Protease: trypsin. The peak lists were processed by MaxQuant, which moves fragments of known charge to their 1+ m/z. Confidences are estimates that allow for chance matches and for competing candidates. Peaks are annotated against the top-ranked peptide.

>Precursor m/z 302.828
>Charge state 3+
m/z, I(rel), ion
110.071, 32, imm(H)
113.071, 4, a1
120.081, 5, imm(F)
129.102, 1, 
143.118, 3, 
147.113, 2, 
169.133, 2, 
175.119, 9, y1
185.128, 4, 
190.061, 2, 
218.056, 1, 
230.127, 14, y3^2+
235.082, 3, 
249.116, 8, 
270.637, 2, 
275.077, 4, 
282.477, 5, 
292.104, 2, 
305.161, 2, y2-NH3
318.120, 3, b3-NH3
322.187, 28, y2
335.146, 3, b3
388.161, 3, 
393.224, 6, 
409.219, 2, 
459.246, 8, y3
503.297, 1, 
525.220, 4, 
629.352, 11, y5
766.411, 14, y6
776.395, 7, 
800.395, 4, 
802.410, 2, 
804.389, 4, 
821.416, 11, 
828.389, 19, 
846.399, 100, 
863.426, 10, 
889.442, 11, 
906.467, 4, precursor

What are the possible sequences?
(+26.02)-NHGIHFR (highly likely, 90%)

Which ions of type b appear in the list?
b3.

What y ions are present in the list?
y1, y2, y3, y5 and y6.